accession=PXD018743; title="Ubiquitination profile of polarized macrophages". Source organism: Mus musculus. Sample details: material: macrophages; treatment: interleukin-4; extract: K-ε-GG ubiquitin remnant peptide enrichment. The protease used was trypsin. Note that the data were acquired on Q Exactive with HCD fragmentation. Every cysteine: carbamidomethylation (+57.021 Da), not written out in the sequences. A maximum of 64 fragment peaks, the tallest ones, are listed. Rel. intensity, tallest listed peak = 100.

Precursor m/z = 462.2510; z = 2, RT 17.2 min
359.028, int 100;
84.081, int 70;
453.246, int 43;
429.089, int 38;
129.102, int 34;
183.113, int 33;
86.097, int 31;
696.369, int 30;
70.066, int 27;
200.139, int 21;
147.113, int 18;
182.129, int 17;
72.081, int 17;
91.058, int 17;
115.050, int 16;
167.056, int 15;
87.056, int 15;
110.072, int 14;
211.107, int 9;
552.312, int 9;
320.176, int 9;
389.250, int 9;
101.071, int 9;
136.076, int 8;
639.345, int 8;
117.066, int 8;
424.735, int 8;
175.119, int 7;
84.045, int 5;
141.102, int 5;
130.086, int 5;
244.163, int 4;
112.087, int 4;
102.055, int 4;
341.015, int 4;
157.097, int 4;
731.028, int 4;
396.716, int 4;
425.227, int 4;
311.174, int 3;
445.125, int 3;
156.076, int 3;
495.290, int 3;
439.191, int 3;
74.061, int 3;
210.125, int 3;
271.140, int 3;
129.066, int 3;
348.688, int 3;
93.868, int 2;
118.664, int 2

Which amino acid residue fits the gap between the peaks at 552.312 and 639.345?
The step is 87.033; serine (S) has residue mass 87.032 and matches it.

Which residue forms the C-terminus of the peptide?
K, that is, lysine.

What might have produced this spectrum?
  QVGSYK(gg)K (99%)

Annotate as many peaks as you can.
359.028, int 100 [?];
84.081, int 70 [immonium K-NH3];
453.246, int 43 [parent-H2O^2];
429.089, int 38 [?];
129.102, int 34 [y1-H2O];
183.113, int 33 [?];
86.097, int 31 [?];
696.369, int 30 [y5];
70.066, int 27 [?];
200.139, int 21 [a2];
147.113, int 18 [y1];
182.129, int 17 [?];
72.081, int 17 [immonium V];
91.058, int 17 [?];
115.050, int 16 [?];
167.056, int 15 [?];
87.056, int 15 [?];
110.072, int 14 [?];
211.107, int 9 [b2-NH3];
552.312, int 9 [y3];
320.176, int 9 [y4^2];
389.250, int 9 [y2];
101.071, int 9 [a1];
136.076, int 8 [immonium Y];
639.345, int 8 [y4];
117.066, int 8 [?];
424.735, int 8 [?];
175.119, int 7 [?];
84.045, int 5 [immonium Q-NH3];
141.102, int 5 [?];
130.086, int 5 [y1-NH3];
244.163, int 4 [?];
112.087, int 4 [?];
102.055, int 4 [?];
341.015, int 4 [?];
157.097, int 4 [?];
731.028, int 4 [?];
396.716, int 4 [?];
425.227, int 4 [?];
311.174, int 3 [y4-H2O^2];
445.125, int 3 [?];
156.076, int 3 [?];
495.290, int 3 [?];
439.191, int 3 [?];
74.061, int 3 [?];
210.125, int 3 [b2-H2O];
271.140, int 3 [?];
129.066, int 3 [?];
348.688, int 3 [y5^2];
93.868, int 2 [?];
118.664, int 2 [?]

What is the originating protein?
Interleukin enhancer-binding factor 2 (Ilf2, Q9CXY6), residues 104 to 110.